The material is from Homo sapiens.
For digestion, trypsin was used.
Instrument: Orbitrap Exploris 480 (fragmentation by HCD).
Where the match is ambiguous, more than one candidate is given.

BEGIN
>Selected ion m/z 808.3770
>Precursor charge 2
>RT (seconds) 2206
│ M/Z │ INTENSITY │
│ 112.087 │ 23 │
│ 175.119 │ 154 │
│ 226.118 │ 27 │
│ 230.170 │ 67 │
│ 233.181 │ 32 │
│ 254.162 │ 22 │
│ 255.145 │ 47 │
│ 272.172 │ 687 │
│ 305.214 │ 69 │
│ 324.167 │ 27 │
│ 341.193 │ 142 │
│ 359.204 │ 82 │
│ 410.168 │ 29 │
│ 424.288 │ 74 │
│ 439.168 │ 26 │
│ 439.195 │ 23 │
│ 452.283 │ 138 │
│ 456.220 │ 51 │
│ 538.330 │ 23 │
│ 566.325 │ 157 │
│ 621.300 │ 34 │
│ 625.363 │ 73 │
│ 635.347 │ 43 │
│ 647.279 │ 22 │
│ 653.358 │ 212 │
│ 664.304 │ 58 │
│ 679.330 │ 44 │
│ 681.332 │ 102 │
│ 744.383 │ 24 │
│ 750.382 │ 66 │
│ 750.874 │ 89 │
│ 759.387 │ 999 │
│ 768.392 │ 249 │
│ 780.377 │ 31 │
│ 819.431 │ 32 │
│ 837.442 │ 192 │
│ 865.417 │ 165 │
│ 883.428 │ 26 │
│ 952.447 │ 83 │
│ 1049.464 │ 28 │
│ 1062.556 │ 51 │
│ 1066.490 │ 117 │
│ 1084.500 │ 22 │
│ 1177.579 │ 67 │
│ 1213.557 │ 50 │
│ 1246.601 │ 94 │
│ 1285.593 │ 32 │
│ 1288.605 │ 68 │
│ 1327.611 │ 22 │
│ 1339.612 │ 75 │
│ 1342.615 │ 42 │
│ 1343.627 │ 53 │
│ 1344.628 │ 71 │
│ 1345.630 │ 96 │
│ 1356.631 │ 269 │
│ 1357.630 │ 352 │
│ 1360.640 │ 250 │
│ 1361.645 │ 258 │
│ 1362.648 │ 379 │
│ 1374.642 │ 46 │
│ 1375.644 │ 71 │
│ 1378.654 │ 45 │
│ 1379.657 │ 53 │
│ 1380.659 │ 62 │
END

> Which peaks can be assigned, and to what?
{"y1 +R": 175.12, "y2 +P": 272.17, "y3 +S[Phospho]": 439.17, "b1 +[TMTpro]-F": 452.28, "b2 +N": 566.33, "b3 +S": 653.36, "b5 +PS": 837.44, "b7 +PQ": 1062.56, "b8 +D": 1177.58, "y2-H2O": 254.16, "y2-NH3": 255.15, "y3-H3PO4": 341.19, "y4-H3PO4": 456.22, "y6-H3PO4": 681.33, "y8-H3PO4": 865.42, "y9-H3PO4": 952.45, "y10-H3PO4": 1066.49, "b3-H2O": 635.35, "b5-H2O": 819.43, "b9-H3PO4": 1246.60, "a1": 424.29, "a2": 538.33, "a3": 625.36, "parent-H3PO4²⁺": 759.39, "internal PQ": 226.12, "imm. R-NH3": 112.09, "cleaved tag": 305.21}

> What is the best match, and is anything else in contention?
[TMTpro]-FNSPSPQDS[Phospho]PR
Certainty: 99%
Not ruled out: none